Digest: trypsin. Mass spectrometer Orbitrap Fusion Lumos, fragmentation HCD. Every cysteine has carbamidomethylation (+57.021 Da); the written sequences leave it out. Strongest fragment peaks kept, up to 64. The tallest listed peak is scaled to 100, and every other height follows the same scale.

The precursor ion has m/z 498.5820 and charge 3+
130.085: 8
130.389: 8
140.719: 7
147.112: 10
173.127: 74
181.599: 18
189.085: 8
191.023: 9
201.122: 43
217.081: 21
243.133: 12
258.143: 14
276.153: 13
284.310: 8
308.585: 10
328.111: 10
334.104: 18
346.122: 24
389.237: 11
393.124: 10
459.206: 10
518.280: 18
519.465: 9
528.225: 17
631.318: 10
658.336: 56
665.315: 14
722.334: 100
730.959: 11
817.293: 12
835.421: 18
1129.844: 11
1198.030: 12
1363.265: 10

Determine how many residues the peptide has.
The peptide has 13 residues.

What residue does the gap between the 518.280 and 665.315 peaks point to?
The residue matching the gap of 147.035 is methionine (M) with oxidation, residue mass 147.035.

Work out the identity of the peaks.
130.085: y_1-NH3 | 147.112: y_1 | 173.127: a_2 | 189.085: SE-CO internal | 201.122: b_2 | 217.081: SE internal | 243.133: EI internal | 258.143: y_2-H2O | 276.153: y_2 | 328.111: SEE-H2O internal | 334.104: GM[+15.9949]E internal | 346.122: SEE internal | 389.237: y_3 | 459.206: ISEE internal | 518.280: y_4 | 658.336: y_6-CH4SO | 665.315: y_5 | 722.334: y_6 | 835.421: y_7

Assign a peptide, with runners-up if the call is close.
TVISEEIGM[+15.9949]ELEK
Match confidence: 0.99
Other candidates: none close

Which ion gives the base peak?
Assignment for m/z 722.334: y_6, i.e. the last 6 residues (GMELEK), charge 1+.